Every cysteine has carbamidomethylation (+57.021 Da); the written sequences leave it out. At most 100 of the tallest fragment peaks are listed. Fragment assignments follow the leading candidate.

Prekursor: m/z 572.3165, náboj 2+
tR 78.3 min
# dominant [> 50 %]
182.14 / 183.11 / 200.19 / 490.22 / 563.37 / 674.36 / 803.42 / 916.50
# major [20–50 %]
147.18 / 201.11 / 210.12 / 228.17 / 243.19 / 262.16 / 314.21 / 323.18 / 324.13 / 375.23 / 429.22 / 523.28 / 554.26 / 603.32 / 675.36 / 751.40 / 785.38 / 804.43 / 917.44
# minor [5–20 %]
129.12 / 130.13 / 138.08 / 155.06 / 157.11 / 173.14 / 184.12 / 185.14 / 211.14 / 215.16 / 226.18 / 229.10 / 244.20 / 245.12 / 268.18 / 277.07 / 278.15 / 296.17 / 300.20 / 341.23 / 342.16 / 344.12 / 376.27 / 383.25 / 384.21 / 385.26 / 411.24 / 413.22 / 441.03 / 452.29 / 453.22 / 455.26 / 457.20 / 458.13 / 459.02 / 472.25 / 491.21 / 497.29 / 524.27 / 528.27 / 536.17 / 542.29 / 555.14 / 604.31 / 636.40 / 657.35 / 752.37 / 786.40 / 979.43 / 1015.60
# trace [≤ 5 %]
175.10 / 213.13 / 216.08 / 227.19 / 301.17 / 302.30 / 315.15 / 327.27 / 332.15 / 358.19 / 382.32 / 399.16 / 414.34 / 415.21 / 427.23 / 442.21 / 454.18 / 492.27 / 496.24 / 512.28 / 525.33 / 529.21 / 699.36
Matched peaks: y1 +K = 147.18, y2 +D = 262.16, y3 +L = 375.23, y4 +D = 490.22, y5 +I = 603.32, y6 +A = 674.36, y7 +E = 803.42, y8 +I = 916.50, y8²⁺ = 459.02, y9 +V = 1015.60, b2 +QV = 228.17, b3 +I = 341.23, y1-H2O = 129.12, y3-NH3 = 358.19, y4-H2O = 472.25, y6-NH3 = 657.35, b2-H2O = 210.12, b3-H2O = 323.18, b3-NH3 = 324.13, b4-H2O = 452.29, b5-H2O = 523.28, b6-H2O = 636.40, b7-H2O = 751.40, b9-H2O = 979.43, a2 = 200.19, precursor-H2O²⁺ = 563.37, y3 M+1 = 376.27, y4 M+1 = 491.21, y5 M+1 = 604.31, y6 M+1 = 675.36, y7 M+1 = 804.43, y8 M+1 = 917.44
Assignment: QVIEAIDLDK
Probability: 0.99
PTMs: none
Mass error: +0.1 ppm
Share of listed intensity explained: 58%
Bond coverage: 9 of 9
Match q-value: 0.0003
Source protein: Bet v I/Major latex protein domain-containing protein (LOC101264312, A0A3Q7FZ65)
Order not fixed by the main ion series: none

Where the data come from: Material from Solanum lycopersicum was analysed. Recorded for this sample: strain: Micro-Tom; material: fruit plastoglobules. The peptides result from digestion with trypsin. Data were collected on Orbitrap Exploris 480. Fragments were measured at unit resolution, so match them within 0.5 m/z.